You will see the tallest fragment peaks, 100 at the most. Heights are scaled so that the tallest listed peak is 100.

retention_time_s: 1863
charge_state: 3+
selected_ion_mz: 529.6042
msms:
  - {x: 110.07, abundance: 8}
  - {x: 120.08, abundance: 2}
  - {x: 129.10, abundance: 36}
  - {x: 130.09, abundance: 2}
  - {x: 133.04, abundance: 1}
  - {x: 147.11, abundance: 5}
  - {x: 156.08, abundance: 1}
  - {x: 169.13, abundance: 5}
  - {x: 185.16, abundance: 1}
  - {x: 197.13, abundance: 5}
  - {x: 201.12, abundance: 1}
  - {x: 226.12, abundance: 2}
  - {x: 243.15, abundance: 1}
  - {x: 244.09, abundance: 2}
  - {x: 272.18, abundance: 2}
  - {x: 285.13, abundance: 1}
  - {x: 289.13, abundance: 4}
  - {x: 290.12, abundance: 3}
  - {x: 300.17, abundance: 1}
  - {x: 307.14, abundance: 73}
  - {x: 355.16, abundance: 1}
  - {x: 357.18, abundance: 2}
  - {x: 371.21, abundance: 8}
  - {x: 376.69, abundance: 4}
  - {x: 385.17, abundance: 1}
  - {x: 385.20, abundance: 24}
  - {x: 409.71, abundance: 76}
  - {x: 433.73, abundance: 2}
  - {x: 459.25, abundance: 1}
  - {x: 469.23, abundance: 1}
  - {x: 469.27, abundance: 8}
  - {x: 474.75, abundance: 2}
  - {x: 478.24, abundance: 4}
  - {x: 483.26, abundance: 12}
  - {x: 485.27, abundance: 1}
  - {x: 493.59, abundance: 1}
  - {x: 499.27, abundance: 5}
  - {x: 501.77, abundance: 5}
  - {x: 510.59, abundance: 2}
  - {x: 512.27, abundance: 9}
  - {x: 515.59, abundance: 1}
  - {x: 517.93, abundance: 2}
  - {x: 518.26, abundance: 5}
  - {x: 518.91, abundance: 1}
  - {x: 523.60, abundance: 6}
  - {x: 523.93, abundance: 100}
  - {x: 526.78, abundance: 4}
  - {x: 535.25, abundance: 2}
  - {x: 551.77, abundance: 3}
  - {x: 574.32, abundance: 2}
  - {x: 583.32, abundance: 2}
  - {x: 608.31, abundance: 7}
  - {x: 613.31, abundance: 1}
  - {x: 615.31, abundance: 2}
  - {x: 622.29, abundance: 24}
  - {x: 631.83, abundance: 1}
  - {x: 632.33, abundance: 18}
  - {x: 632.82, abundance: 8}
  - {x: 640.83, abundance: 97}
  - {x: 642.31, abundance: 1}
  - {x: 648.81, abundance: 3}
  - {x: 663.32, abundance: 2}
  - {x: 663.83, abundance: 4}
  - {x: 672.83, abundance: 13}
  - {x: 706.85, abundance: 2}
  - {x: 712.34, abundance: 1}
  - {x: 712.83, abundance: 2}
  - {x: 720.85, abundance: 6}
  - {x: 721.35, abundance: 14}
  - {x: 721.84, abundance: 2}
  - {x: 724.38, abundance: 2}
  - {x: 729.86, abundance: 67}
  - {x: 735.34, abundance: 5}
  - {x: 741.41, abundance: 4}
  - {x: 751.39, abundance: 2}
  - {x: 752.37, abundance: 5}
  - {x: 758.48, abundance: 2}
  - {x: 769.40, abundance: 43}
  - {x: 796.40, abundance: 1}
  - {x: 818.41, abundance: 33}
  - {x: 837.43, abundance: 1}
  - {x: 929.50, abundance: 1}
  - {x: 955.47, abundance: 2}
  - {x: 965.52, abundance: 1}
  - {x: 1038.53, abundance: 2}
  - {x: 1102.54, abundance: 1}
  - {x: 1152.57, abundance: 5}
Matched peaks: 110.07 (imm. H), 120.08 (imm. F), 129.10 (y1-H2O), 130.09 (y1-NH3), 133.04 (imm. C(cam)), 147.11 (y1), 169.13 (internal PV-CO), 197.13 (internal PV), 201.12 (internal SL), 226.12 (b2-NH3), 243.15 (b2), 244.09 (internal NE), 285.13 (internal FH), 289.13 (y2-H2O), 290.12 (y2-NH3), 307.14 (y2), 355.16 (b3-NH3), 357.18 (internal NEL), 376.69 (b6-NH3 2+), 385.20 (b6 2+), 409.71 (y7 2+), 433.73 (b7 2+), 469.23 (y8-H2O 2+), 474.75 (b8-NH3 2+), 478.24 (y8 2+), 483.26 (b8 2+), 485.27 (b4), 512.27 (internal PVSLD), 523.60 (p-H2O 3+), 523.93 (p-NH3 3+), 526.78 (b9 2+), 535.25 (y4), 551.77 (y9 2+), 574.32 (b10-H2O 2+), 583.32 (b10 2+), 608.31 (y10 2+), 615.31 (b5-NH3), 622.29 (y5), 631.83 (b11-H2O 2+), 640.83 (b11 2+), 663.83 (y11-H2O 2+), 672.83 (y11 2+), 712.34 (b12-NH3 2+), 712.83 (b12-NH3 2+ 13C), 720.85 (b12 2+), 721.35 (y6), 729.86 (y12 2+), 741.41 (a6), 751.39 (b6-H2O), 752.37 (b6-NH3), 769.40 (b6), 818.41 (y7), 955.47 (y8), 965.52 (b8), 1102.54 (y9)
Sequences that fit: {"KNELFHPVSLDC[Carbamidomethyl]K": 0.99}
PTMs: carbamidomethylation on C12
Formula: C70H111N19O21S
Calculated monoisotopic mass: 1585.7923 Da
Precursor error: -0.9 ppm
Intensity explained: 88%
Backbone bonds with an ion: 12 of 12
Precursor neutral mass: 1585.791 Da

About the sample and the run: Fragmentation = HCD. Sample: chemically synthesised peptides.